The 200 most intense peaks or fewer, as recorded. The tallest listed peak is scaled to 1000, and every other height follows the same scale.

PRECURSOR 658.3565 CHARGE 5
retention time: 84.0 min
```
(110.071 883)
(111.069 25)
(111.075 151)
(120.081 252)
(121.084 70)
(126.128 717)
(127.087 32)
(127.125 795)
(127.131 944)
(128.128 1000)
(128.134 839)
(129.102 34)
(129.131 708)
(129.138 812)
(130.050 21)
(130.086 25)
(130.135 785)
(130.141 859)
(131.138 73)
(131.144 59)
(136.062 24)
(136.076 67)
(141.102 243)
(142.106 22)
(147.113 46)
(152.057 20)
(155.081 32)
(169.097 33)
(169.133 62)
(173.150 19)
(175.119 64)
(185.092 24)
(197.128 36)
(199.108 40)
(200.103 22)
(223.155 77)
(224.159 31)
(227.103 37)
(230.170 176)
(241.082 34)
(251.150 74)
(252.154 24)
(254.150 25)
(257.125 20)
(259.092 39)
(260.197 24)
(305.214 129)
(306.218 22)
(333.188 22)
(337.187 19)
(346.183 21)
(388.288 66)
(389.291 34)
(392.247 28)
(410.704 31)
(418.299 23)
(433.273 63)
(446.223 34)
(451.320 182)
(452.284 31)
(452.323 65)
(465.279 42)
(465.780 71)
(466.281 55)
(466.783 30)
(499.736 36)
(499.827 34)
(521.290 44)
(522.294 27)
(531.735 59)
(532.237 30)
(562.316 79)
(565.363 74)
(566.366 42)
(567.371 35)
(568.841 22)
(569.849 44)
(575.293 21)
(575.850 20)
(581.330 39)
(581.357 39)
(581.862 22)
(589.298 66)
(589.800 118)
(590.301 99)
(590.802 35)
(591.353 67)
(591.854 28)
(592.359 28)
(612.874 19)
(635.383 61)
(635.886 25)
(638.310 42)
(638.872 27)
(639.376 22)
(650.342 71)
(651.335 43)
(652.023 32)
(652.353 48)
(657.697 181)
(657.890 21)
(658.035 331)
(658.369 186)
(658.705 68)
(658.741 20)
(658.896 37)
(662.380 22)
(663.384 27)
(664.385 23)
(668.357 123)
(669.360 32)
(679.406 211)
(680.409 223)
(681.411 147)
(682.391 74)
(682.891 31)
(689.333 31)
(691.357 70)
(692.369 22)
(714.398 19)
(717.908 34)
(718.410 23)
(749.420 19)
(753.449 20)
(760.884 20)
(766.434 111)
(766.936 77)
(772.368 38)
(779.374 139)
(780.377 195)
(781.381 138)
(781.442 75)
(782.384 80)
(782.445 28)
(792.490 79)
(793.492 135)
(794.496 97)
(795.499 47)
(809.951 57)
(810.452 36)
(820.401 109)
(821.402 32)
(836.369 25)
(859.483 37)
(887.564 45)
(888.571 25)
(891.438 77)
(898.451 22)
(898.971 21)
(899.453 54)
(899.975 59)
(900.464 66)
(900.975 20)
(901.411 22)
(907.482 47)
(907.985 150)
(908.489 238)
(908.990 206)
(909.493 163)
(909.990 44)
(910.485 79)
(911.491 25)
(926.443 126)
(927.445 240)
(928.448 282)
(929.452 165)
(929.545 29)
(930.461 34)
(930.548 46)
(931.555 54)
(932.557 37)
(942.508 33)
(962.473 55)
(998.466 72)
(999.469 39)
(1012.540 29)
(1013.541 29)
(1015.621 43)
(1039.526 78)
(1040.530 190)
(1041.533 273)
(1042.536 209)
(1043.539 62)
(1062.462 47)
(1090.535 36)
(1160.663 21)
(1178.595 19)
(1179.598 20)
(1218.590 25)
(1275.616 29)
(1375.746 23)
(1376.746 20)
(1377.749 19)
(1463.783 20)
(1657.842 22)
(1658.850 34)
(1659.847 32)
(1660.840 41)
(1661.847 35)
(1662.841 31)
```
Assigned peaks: 128.128 = reporter; 127.131 = reporter; 130.141 = reporter; 128.134 = reporter; 129.138 = reporter; 127.125 = reporter; 130.135 = reporter; 126.128 = reporter; 129.131 = reporter; 451.320 = y1; 305.214 = intact tag; 766.434 = y8++; 820.401 = b4; 562.316 = b2; 891.438 = b5; 766.936 = y8++ isotope; 682.391 = y6++; 131.138 = reporter; 691.357 = b3; 136.076 = imm(Y); 452.323 = y1 isotope; 433.273 = b1; 131.144 = reporter; 809.951 = y9++; 962.473 = b6; 581.357 = y4++; 859.483 = y10++; 1090.535 = b7; 810.452 = y9++ isotope; 499.827 = y3++; 717.908 = y7++; 821.402 = b4 isotope; 682.891 = y6++ isotope; 1275.616 = b9; 638.872 = y5++; 1218.590 = b8; 718.410 = y7++ isotope; 639.376 = y5++ isotope; 581.862 = y4++ isotope; 306.218 = intact tag isotope
Putative peptide: (tmtpro)-QEEEAAQQGPVVVSPASDYK(tmtpro)DK(tmtpro) (90%)
Precursor mass error: -1.3 ppm
Species: Homo sapiens
Precursor neutral mass: 3286.746 Da
Further peaks fit a co-eluting peptide: (tmtpro)-FESLEPEM(ox)NNQASR, charge 3, m/z 657.99; its peaks: 175.119 = y1; 333.188 = y3; 575.293 = y5; 581.330 = b2; 668.357 = b3; 689.333 = y6; 781.442 = b4; 836.369 = y7; 910.485 = b5; 1062.462 = y9

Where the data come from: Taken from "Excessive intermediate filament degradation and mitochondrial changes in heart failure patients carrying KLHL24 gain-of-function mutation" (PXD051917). The analysed material came from Homo sapiens. Protease: trypsin. Measured on Orbitrap Exploris 480 (HCD).